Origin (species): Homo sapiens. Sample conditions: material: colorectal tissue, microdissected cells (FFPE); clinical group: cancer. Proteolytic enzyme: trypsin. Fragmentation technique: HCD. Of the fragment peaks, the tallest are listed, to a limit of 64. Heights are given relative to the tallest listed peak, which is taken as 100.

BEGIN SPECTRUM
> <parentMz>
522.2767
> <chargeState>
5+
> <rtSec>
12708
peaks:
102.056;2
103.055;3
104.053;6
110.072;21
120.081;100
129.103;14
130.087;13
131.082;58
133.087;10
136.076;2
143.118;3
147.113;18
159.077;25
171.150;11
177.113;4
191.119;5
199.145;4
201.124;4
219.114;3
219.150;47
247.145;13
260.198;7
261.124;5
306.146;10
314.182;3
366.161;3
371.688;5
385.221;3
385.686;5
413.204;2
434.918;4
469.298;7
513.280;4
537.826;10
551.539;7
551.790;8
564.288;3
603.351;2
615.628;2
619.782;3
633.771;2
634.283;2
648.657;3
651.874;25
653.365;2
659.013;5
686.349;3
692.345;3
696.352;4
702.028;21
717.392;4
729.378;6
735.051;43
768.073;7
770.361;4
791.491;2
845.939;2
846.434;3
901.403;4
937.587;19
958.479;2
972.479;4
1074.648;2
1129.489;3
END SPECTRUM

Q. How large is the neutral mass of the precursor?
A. Neutral mass: 2606.347 Da; formula: (m/z − 1.00728) × 5.

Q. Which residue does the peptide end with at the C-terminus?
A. That is lysine (K).

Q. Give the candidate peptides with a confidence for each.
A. SAFVVERQPC[Carbamidomethyl]MPMHPDRPLVIK, 99%

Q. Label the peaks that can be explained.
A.
y1	147.11
y2	260.20
y8	937.59
y8^2	469.30
y9	1074.65
y9^2	537.83
y10^2	603.35
y11^2	651.87
y11^3	434.92
y12^2	717.39
y14^2	845.94
y14^3	564.29
y16^3	659.01
y17^3	702.03
y18^3	735.05
y19^3	768.07
b2	159.08
b3	306.15
y1-H2O	129.10
y1-NH3	130.09
a2	131.08
int VV-CO	171.15
int AF-CO	191.12
int VV	199.15
int AF	219.11
int FV-CO	219.15
int FV	247.15
int PMH	366.16
int VER	385.22
int VERQ	513.28
immonium E	102.06
immonium M	104.05
immonium H	110.07
immonium F	120.08
y14^2 isotope	846.43